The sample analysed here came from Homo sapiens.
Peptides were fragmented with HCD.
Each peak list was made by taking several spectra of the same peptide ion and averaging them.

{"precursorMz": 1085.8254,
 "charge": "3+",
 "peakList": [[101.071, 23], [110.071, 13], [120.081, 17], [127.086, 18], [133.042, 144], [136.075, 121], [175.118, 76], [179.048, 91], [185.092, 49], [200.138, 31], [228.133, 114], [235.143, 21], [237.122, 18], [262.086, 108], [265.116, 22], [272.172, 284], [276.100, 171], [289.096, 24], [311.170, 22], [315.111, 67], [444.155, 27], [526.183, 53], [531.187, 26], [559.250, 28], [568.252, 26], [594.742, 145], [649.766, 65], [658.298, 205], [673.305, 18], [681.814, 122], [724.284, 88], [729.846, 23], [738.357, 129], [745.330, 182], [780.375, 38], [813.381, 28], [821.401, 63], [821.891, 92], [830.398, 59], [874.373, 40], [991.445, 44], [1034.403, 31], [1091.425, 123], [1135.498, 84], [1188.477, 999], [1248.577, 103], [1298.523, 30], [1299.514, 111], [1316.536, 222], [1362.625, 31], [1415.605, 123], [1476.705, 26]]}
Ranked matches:
#1 NNC[Carbamidomethyl]HPTPGLSGINLTTYVQPGC[Carbamidomethyl]ESPC[Carbamidomethyl]EPR (prob. 99%)
Modified residues: carbamidomethylation on C3, carbamidomethylation on C22 and carbamidomethylation on C26
Formula: C135H211N41O47S3
Monoisotopic mass: 3254.4543 Da
Intensity explained: 86%
Cleavages seen: 17 of 28
Protein: Keratin-associated protein 3-1 (KRTAP3-1, Q9BYR8)
Position in protein: 69-97
Order not shown by the fragments: N1-H4, P5-T6, P7-L9, S10-G11, T15-Y17, P25-E27
Peak labels: 175.118 [y(1)], 272.172 [y(2)], 658.298 [y(5)], 745.330 [y(6)], 874.373 [y(7)], 1034.403 [y(8)], 1091.425 [y(9)], 1188.477 [y(10)], 594.742 [y(10)²⁺], 1316.536 [y(11)], 1415.605 [y(12)], 526.183 [b(4)], 724.284 [b(6)], 991.445 [b(9)], 1135.498 [b(11)], 568.252 [b(11)²⁺], 1248.577 [b(12)], 1362.625 [b(13)], 681.814 [b(13)²⁺], 738.357 [b(14)²⁺], 1298.523 [y(11)-H2O], 1299.514 [y(11)-NH3], 649.766 [y(11)-H2O²⁺], 559.250 [b(11)-H2O²⁺], 673.305 [b(13)-NH3²⁺], 729.846 [b(14)-NH3²⁺], 780.375 [b(15)-NH3²⁺], 830.398 [b(16)-H2O²⁺], 185.092 [int(SP)], 200.138 [int(IN-CO)], 228.133 [int(IN)], 237.122 [int(TY-CO)], 265.116 [int(TY)], 315.111 [int(PGC[Carbamidomethyl])], 444.155 [int(PGC[Carbamidomethyl]E)], 531.187 [int(PGC[Carbamidomethyl]ES)], 101.071 [imm(Q)], 110.071 [imm(H)], 133.042 [imm(C(cam))], 136.075 [imm(Y)]